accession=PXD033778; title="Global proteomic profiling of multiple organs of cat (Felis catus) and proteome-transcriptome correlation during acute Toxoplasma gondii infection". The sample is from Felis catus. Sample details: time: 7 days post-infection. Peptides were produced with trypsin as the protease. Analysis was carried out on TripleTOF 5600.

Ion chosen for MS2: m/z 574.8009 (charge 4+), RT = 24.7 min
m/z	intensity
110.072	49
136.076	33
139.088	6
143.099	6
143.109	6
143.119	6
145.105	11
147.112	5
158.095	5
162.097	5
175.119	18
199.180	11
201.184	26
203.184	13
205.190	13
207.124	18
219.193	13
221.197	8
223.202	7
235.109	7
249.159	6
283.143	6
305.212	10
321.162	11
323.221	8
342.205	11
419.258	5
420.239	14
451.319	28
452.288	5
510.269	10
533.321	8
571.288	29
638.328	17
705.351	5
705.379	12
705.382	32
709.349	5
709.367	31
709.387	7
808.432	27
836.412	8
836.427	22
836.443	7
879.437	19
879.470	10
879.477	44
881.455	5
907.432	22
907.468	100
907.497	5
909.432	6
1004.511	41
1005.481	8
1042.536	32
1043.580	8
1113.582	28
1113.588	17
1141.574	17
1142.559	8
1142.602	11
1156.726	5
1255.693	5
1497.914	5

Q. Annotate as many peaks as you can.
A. 175.119 (y1+ +R), 510.269 (y4+ +TAY), 638.328 (y5+ +Q), 709.367 (y6+ +A), 808.432 (y7+ +V), 879.470 (y8+ +A), 1042.536 (y9+ +Y), 705.382 (b3+ +(itraq8)-RED), 836.427 (b4+ +M), 907.468 (b5+ +A), 1004.511 (b6+ +P), 1141.574 (b7+ +H), 571.288 (b7++), 158.095 (y1-NH3+), 909.432 (y16-H2O++), 1113.582 (a7+), 235.109 (internal YA), 110.072 (imm. H), 136.076 (imm. Y), 305.212 (whole tag)

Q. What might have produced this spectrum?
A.
#1 (itraq8)-REDMAPHIYAVAQTAYR (high)

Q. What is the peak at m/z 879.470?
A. The peak at m/z 879.470 is assigned to y8+, which represents the last 8 residues (AVAQTAYR), charge 1+.